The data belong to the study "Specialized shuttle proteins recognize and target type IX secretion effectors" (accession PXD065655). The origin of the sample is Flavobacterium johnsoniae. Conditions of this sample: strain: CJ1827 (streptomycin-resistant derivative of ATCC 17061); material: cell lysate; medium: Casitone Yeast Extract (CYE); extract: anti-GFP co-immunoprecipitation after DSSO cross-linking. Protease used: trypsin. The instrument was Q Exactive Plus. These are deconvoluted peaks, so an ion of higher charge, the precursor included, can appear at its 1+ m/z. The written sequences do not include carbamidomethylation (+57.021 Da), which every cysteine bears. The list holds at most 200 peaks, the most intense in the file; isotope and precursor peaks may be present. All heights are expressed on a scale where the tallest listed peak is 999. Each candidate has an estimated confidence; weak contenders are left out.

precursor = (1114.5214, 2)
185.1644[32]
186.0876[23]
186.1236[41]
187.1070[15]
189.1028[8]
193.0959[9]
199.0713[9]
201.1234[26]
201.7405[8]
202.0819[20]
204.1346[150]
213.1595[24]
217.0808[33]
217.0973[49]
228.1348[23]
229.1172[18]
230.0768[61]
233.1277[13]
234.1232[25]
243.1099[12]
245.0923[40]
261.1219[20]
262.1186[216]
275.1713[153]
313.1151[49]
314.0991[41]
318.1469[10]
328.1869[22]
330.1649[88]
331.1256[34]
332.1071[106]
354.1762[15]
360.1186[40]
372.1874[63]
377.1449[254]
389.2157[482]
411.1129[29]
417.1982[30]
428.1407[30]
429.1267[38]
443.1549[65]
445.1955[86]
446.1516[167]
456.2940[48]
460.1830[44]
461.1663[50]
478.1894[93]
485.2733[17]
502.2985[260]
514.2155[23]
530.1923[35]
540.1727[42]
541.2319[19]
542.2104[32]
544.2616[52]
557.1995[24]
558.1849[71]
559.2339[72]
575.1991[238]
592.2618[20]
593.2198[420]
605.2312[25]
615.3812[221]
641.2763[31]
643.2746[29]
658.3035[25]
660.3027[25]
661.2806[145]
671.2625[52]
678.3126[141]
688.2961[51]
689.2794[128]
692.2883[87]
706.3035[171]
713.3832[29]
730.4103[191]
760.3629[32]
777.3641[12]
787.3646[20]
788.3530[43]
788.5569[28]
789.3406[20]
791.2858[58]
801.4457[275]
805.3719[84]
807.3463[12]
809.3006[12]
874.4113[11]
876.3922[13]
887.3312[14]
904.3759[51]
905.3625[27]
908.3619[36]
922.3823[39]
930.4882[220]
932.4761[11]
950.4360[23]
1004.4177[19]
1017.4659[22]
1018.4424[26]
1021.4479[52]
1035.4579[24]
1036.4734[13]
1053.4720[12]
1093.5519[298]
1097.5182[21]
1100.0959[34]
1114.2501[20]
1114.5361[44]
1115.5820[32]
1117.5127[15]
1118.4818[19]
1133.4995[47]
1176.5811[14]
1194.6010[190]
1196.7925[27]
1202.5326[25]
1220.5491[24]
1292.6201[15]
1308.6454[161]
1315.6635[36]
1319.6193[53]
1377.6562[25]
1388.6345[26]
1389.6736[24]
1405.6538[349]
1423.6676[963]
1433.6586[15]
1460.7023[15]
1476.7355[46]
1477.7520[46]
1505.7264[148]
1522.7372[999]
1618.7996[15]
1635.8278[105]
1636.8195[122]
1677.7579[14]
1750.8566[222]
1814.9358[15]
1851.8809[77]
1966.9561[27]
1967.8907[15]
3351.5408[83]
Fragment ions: int(IV-CO) 185.1644, int(NA) 186.0876, y2-H2O 186.1236, y2-NH3 187.1070, int(DT-H2O) 199.0713, int(DI-CO) 201.1234, int(ND-CO) 202.0819, y2 204.1346, int(IV) 213.1595, int(DT) 217.0808, int(IN) 228.1348, int(DI) 229.1172, int(ND) 230.0768, a2 234.1232, int(NAG) 243.1099, b2-NH3 245.0923, b2 262.1186, y3 275.1713, int(NDT-H2O) 313.1151, int(DTD-H2O) 314.0991, int(DIV) 328.1869, int(TDI) 330.1649, int(NDT) 331.1256, int(DTD) 332.1071, b3-NH3 360.1186, y4-NH3 372.1874, b3 377.1449, y4 389.2157, int(DTDI) 445.1955, int(NDTD) 446.1516, b4-H2O 460.1830, b4-NH3 461.1663, b4 478.1894, y5-NH3 485.2733, y5 502.2985, b5 593.2198, y6 615.3812, a6 678.3126, b6-H2O 688.2961, b6-NH3 689.2794, b6 706.3035, y7-NH3 713.3832, y7 730.4103, b7-H2O 787.3646, b7-NH3 788.3530, y8 801.4457, b7 805.3719, y9 930.4882, y10 1093.5519, y11-H2O 1176.5811, y11 1194.6010, y12 1308.6454, y13-H2O 1405.6538, y13 1423.6676, y14 1522.7372, y15-NH3 1618.7996, y15 1635.8278, y15 iso1 1636.8195, y16 1750.8566, y17 1851.8809
Peptide: FNDTDIVS(fo)NTYEADLINAGK, 90%
PTMs: formylation on S8
From protein: PKD domain containing protein (Fjoh_1123, A5FKW5)
Precursor neutral mass: 2227.028 Da
Order taken from the database: F1-N2, G19-K20